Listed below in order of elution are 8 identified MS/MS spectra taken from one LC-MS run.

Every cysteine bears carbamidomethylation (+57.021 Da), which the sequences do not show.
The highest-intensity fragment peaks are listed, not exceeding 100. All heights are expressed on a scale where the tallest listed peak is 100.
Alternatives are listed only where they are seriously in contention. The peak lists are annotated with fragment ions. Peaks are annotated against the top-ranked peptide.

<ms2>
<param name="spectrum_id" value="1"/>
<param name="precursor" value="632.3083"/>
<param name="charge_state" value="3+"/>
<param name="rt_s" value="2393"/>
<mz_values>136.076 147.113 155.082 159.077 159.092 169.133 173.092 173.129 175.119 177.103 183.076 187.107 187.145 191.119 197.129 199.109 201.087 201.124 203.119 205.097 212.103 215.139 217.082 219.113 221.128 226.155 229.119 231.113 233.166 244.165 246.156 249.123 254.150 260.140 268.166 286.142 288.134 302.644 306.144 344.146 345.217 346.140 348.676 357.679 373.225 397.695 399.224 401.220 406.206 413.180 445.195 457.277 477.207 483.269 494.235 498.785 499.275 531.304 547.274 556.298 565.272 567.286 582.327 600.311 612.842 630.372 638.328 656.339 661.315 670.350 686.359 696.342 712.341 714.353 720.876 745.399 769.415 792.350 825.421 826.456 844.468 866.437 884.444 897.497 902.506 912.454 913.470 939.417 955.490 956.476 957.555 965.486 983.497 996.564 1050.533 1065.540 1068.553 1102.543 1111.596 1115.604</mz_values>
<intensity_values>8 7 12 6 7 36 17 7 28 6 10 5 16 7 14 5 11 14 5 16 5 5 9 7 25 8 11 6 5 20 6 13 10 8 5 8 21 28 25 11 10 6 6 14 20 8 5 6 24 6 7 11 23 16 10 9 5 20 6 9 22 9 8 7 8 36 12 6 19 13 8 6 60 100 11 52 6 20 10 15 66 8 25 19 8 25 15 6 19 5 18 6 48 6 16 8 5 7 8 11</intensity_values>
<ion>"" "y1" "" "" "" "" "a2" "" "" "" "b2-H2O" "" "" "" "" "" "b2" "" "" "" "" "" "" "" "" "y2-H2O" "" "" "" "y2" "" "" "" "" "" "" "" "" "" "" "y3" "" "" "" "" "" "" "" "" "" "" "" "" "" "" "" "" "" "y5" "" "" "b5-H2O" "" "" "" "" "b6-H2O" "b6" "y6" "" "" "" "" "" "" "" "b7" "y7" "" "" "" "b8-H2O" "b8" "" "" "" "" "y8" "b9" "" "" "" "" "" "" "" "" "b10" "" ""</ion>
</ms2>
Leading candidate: EAIRDAIDAFMNSDTPK isolated at M+1
Chance of being right: 90%

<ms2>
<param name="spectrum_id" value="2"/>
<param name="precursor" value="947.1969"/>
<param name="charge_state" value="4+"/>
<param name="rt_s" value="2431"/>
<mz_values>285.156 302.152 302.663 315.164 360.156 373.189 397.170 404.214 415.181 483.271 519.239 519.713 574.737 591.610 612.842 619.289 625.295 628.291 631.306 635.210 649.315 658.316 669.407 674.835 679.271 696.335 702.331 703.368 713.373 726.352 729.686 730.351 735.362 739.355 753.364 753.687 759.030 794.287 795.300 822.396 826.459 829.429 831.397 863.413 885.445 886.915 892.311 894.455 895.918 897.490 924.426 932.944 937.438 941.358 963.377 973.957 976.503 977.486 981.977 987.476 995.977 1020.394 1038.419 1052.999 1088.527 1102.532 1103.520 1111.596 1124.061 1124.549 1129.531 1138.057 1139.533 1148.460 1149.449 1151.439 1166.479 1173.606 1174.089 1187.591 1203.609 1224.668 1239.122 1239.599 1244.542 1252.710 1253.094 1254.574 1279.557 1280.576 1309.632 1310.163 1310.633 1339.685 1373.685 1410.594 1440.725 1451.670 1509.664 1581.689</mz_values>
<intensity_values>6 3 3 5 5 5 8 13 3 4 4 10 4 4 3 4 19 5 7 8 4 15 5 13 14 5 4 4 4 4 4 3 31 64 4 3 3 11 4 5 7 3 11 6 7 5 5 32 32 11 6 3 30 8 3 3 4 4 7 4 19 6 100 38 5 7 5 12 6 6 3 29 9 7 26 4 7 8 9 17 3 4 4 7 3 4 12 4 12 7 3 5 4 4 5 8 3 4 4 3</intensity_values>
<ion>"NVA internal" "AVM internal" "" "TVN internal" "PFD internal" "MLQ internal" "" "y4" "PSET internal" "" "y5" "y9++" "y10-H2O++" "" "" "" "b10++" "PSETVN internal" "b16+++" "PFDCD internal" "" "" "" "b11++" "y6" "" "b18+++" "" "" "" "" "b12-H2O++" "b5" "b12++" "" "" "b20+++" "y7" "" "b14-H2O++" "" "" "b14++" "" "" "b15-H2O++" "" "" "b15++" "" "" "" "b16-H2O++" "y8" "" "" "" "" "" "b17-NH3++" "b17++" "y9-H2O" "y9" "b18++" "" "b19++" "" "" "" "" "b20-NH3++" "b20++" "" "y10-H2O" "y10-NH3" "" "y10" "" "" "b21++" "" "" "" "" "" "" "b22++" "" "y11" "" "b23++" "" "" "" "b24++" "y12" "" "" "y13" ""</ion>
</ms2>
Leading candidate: RYCVRPSCGIVEPSETVNVAVMLQPFDCDGAEK isolated at M+2
Chance of being right: 99%

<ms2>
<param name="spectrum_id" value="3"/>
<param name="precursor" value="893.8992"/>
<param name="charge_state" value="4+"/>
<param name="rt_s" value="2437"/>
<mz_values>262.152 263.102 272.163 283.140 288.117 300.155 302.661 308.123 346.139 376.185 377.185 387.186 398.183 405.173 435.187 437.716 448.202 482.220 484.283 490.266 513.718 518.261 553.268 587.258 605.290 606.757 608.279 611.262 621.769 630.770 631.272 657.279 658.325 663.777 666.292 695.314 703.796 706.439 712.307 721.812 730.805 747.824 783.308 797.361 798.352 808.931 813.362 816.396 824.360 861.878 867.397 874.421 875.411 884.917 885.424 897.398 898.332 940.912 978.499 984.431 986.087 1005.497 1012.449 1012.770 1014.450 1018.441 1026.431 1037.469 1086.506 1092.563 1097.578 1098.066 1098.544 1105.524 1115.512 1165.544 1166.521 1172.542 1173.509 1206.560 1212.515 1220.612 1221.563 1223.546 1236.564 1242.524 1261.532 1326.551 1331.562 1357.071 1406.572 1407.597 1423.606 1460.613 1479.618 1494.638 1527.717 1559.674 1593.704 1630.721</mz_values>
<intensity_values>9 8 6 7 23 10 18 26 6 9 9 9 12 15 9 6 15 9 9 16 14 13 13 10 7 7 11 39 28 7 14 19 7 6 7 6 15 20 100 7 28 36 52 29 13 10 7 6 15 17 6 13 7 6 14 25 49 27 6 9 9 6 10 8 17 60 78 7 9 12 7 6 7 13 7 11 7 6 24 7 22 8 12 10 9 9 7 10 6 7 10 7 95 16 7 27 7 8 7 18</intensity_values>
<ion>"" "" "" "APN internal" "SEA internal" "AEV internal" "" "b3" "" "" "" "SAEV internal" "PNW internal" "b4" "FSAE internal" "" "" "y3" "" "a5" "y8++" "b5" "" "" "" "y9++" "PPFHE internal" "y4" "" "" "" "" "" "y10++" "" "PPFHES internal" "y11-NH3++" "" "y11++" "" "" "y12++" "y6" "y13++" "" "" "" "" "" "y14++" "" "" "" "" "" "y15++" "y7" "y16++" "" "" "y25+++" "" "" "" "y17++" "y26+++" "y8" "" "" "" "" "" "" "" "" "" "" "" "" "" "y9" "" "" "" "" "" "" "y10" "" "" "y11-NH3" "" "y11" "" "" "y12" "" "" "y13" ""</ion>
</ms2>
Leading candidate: SGYPLPPFHESEAMFSAEVAPNWKDGDECFR isolated at M+2
Chance of being right: 99%

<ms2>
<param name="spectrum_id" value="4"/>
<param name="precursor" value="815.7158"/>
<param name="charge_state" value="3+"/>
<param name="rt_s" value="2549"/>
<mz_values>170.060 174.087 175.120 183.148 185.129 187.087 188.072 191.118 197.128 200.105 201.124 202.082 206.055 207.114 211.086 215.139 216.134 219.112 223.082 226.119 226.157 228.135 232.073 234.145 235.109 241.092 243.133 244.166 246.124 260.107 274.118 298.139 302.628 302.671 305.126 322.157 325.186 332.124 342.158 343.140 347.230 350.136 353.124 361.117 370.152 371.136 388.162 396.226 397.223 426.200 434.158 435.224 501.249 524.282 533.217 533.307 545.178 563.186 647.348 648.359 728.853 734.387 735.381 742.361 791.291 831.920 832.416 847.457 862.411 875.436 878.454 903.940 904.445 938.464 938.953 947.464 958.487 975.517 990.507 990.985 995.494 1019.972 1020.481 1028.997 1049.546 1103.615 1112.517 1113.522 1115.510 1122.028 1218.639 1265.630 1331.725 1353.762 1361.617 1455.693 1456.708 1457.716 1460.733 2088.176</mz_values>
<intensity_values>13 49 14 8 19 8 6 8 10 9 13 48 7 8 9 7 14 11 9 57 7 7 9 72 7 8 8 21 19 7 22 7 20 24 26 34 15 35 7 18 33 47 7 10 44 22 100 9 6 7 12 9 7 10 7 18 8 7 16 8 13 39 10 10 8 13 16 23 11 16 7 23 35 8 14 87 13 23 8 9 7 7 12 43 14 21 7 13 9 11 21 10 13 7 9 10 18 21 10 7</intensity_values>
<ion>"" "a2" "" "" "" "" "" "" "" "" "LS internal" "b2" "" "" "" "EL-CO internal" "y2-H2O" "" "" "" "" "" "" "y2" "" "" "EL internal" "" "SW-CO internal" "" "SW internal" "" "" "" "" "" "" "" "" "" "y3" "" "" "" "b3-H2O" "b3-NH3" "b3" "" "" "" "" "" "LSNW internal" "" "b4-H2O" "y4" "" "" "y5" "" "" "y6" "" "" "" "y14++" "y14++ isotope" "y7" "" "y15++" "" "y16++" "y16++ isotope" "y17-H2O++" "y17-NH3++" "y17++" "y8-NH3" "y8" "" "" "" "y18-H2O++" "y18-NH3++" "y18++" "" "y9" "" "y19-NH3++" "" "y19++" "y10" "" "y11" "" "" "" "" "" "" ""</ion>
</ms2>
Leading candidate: NSWYSGSSDELDKQLSNWLSK isolated at M+1
Chance of being right: 99%

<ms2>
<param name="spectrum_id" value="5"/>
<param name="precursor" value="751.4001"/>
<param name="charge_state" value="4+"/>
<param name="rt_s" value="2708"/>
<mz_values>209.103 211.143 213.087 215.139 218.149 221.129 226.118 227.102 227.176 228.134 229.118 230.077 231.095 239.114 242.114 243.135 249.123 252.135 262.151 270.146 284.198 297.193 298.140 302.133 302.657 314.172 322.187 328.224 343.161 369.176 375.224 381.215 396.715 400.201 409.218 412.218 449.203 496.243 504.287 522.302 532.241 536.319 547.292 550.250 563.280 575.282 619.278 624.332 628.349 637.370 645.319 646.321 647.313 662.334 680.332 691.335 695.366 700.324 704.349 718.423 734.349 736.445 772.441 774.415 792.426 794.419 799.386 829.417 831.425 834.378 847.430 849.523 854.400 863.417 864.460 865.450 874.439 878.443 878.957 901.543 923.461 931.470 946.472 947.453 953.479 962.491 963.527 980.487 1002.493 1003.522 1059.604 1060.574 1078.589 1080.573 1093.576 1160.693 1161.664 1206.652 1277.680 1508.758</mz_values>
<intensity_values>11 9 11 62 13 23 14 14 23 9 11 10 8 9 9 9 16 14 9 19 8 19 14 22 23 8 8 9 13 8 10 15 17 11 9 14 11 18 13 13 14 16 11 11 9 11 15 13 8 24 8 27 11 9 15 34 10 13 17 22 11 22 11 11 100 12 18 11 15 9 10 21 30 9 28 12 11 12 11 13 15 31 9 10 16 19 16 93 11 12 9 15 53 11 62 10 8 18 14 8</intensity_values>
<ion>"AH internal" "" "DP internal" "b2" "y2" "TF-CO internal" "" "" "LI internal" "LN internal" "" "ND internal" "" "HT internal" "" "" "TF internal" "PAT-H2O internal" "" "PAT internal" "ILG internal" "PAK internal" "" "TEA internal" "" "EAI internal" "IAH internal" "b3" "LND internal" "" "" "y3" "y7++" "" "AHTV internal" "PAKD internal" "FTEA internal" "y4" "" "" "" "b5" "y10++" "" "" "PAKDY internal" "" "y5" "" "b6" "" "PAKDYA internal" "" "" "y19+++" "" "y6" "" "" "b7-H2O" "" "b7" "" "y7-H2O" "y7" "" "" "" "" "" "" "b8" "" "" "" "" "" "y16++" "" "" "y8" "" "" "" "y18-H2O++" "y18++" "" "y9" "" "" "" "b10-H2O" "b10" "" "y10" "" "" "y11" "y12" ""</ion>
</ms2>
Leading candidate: TLIAHTVLNDPATFTEAILGMPAKDYAK isolated at M+1
Chance of being right: 99%

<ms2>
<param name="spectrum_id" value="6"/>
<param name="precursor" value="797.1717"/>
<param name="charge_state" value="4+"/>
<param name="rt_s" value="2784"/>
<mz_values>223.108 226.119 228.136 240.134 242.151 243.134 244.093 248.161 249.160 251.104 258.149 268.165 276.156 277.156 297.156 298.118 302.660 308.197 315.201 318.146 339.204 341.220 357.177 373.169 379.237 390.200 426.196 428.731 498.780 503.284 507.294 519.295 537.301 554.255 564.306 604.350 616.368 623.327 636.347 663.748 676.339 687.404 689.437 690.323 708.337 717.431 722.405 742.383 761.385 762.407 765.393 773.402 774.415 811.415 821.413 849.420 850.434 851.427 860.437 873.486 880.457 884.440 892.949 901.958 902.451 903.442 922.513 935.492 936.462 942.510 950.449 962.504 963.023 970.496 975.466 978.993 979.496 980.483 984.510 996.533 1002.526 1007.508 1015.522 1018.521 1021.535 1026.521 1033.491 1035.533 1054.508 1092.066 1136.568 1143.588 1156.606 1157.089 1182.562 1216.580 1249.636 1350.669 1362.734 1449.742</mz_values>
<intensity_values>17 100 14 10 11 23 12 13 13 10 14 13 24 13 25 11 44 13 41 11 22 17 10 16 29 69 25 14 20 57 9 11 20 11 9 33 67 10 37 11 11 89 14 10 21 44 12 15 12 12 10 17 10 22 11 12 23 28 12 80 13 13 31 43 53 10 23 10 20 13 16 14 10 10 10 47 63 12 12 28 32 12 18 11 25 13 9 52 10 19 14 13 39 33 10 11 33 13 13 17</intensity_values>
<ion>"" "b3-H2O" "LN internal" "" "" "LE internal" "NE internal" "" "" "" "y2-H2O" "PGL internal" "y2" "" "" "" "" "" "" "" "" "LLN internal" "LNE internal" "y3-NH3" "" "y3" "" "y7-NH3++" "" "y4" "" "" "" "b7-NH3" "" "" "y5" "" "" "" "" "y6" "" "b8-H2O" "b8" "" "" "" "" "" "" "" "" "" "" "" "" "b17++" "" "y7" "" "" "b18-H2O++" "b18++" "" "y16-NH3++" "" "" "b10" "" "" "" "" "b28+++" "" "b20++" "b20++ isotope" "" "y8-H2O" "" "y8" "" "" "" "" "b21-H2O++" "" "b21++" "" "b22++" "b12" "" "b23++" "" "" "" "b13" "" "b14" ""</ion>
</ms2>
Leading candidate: ATAVGGNHEVSLILSHDTPGLLEWALLNEK isolated at M+1
Chance of being right: 99%

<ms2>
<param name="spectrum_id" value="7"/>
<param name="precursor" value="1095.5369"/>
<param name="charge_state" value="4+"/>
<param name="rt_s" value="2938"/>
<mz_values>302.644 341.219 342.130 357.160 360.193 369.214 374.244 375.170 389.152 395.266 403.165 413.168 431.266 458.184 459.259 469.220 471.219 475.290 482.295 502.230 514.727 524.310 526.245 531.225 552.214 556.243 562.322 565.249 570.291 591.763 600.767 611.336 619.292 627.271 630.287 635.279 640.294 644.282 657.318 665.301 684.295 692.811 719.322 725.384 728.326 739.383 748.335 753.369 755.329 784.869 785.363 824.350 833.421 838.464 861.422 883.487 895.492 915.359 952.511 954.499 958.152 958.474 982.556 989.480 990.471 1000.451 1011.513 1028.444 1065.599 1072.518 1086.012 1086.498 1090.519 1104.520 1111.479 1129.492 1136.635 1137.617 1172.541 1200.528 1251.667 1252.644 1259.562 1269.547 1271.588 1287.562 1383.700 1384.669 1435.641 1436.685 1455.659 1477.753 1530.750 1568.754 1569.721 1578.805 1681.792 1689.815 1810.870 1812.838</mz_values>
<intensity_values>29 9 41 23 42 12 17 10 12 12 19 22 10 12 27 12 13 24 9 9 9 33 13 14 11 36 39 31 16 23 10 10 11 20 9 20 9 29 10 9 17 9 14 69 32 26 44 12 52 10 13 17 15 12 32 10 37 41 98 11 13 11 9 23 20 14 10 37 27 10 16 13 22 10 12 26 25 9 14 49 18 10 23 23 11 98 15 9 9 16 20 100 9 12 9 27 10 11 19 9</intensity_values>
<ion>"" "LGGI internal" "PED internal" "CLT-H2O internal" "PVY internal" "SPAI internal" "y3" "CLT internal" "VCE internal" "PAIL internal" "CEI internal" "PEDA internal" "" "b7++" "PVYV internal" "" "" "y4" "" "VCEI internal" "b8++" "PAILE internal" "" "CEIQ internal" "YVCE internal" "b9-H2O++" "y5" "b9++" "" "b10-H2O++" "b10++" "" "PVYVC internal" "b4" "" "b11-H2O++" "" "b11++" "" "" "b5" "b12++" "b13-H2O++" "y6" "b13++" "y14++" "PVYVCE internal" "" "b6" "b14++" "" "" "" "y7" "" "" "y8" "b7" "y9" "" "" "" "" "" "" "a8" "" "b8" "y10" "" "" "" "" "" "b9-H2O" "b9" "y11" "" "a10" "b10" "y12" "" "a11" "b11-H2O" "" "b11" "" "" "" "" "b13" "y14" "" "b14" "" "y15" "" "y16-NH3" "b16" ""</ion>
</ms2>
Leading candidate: RCFYGACLTASPAILEPVYVCEIQTPEDALGGIYSTLNK isolated at M+2
Chance of being right: 95%

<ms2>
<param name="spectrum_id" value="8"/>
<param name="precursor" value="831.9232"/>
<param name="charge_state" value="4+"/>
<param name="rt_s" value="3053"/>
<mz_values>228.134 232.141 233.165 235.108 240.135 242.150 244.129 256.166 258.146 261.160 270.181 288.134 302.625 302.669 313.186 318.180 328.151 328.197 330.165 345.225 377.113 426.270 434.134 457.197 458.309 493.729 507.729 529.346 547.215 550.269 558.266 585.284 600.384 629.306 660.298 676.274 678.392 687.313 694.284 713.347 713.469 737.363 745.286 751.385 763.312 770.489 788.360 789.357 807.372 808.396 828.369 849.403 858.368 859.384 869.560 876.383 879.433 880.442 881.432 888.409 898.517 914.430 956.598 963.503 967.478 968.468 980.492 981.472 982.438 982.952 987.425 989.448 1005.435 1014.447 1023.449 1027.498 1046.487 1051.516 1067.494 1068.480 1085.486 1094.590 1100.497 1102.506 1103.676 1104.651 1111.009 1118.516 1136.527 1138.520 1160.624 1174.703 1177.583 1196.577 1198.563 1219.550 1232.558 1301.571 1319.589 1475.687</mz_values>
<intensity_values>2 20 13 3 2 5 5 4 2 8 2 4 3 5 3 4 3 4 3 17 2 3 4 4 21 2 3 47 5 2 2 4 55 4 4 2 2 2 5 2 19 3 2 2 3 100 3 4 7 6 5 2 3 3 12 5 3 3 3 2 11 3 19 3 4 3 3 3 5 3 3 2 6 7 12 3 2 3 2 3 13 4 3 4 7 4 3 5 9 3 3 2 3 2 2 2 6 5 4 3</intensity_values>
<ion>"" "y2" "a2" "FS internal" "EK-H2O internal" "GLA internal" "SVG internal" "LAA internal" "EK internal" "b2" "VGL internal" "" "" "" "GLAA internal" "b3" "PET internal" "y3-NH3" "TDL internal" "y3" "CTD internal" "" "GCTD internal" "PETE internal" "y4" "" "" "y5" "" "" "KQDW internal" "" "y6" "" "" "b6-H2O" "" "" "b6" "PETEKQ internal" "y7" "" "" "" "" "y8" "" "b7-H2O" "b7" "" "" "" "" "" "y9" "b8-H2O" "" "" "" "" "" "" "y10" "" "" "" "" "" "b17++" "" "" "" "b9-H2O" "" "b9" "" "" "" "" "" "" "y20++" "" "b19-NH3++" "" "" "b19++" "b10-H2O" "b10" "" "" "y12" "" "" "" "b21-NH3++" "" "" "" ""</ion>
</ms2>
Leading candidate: FLGCTDLSELPETEKQDWAFSVGLAALLGR isolated at M+1
Chance of being right: 99%

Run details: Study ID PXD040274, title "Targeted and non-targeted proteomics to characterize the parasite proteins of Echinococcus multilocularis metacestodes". Derived from Echinococcus multilocularis. Enzymatic digestion was performed using trypsin. Fragmentation by HCD.